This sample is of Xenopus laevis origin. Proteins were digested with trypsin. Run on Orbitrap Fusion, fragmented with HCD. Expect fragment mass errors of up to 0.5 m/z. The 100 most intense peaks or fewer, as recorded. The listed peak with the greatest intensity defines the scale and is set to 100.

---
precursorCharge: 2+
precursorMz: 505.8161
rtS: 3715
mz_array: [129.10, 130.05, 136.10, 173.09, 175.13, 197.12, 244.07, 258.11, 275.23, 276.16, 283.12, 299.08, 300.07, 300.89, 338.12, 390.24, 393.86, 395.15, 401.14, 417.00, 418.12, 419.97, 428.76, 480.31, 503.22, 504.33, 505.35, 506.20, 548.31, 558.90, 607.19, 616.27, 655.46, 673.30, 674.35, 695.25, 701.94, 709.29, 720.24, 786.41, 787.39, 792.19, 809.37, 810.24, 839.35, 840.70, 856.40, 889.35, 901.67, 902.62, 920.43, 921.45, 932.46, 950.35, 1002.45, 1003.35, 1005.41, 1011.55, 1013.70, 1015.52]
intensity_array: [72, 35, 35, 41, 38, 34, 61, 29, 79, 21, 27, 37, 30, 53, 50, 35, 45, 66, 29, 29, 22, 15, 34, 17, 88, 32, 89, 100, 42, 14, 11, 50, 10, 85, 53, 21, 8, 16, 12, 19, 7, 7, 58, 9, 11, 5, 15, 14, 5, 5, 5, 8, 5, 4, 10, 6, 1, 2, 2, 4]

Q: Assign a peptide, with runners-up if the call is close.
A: (pyro)-QILGIIDKK (confidence 99%)

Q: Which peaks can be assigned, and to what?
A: 503.22 is y4 | 673.30 is y6 | 275.23 is y2 | 395.15 is b4 | 338.12 is b3 | 616.27 is y5 | 393.86 is y7++ | 390.24 is y3 | 197.12 is a2 | 504.33 is y4 M+1 | 786.41 is y7 | 787.39 is y7 M+1

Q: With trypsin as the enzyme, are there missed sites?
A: 1 in total, after K8.

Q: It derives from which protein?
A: Cell cycle associated protein 1 S homeolog isoform X1 (caprin1.S, A0A8J0V3B9), residues 28 to 36 (other genes whose proteins hold it: 4).